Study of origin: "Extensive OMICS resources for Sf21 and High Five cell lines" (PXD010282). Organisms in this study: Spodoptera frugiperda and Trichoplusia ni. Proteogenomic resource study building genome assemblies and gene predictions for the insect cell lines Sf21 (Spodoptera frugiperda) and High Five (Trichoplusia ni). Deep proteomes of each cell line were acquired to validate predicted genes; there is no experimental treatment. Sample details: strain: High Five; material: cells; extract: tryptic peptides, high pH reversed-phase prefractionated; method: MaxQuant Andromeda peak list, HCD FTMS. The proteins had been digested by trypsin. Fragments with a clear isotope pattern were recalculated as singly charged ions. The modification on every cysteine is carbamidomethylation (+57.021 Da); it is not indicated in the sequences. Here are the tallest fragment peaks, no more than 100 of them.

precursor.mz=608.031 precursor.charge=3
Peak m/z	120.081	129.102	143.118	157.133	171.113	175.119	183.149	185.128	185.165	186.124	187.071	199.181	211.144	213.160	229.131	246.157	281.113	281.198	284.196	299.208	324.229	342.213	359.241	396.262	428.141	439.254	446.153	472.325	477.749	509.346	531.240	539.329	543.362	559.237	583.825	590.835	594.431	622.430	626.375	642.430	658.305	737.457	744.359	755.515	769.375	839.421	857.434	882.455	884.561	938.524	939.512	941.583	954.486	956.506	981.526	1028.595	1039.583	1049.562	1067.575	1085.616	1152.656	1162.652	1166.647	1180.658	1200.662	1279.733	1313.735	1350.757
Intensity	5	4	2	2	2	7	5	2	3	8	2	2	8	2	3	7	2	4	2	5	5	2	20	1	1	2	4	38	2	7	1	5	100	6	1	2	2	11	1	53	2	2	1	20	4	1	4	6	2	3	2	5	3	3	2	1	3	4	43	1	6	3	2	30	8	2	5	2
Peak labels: 143.118 = int VA-CO, 157.133 = int AL-CO, 171.113 = int VA, 175.119 = y(1), 183.149 = int LP-CO, 185.128 = int AL, 185.165 = int LV-CO, 186.124 = b(2), 187.071 = int GE, 211.144 = int LP, 213.160 = int LV, 229.131 = y(2)-NH3, 246.157 = y(2), 281.198 = b(3)-H2O, 284.196 = int LVA, 299.208 = b(3), 324.229 = int LPI, 342.213 = y(3)-NH3, 359.241 = y(3), 396.262 = b(4), 439.254 = int PIIN[Deamidated], 472.325 = y(4), 509.346 = b(5), 543.362 = y(5), 590.835 = b(12)^2+, 594.431 = a(6), 622.430 = b(6), 642.430 = y(6), 737.457 = b(7), 755.515 = y(7), 884.561 = y(8), 938.524 = b(10), 941.583 = y(9), 1039.583 = a(11), 1049.562 = b(11)-H2O, 1067.575 = b(11), 1162.652 = b(12)-H2O, 1180.658 = b(12), 1200.662 = y(12), 1279.733 = b(13), 1313.735 = y(13), 1350.757 = b(14)
Peptide call: GKLPIIN[Deamidated]GSGELVALIAR
Confidence: 0.99
Lower-ranked matches: none
Mods: deamidation on N7; Formula: C82H144N22O24; Calculated mass: 1821.0724 Da; Intensity explained: 86%; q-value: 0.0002; Protein: Inosine-5'-monophosphate dehydrogenase (LOC113508532, A0A7E5X472); Location: 201-218; Neutral mass: 1821.071 Da; Residues the ladder does not order: G1-K2, G8-S9